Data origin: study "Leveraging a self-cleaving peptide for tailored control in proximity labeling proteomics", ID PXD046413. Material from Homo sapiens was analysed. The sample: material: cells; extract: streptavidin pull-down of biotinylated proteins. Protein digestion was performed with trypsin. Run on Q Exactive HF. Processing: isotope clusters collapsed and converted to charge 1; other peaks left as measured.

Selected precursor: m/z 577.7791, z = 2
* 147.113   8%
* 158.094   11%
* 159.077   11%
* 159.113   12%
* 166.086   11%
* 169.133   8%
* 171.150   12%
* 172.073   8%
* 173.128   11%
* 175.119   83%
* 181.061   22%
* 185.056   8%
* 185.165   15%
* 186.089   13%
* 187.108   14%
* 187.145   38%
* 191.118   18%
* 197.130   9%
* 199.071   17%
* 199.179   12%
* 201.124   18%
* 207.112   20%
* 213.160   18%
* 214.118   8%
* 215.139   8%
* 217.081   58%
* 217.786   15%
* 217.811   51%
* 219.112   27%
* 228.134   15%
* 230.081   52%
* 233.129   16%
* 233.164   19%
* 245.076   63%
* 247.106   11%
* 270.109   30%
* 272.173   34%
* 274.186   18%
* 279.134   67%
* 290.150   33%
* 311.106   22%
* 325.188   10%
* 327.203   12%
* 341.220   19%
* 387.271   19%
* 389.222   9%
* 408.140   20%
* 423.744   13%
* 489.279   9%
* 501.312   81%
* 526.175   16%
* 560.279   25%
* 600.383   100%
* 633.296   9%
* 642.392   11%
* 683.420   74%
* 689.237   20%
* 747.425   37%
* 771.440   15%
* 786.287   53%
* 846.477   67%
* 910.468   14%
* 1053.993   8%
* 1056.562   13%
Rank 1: DEYM(+15.99)VNLVR
Reliability: 99%
Competing matches: none found
Formula: C49H79N13O17S | Error: -0.1 ppm | Bond coverage: 7 of 8 | From protein: Large ribosomal subunit protein mL39 (MRPL39, Q9NYK5) | Protein positions: 160-168 | Species: Homo sapiens | Order not shown by the fragments: D1-E2
Assigned peaks:
y1-NH3 158.094
y1 175.119
a2 217.081
b2 245.076
y2 274.186
internal VNL 327.203
y3 387.271
b3 408.140
y4 501.312
y5 600.383
y6-CH4SO 683.420
y6 747.425
y7-CH4SO 846.477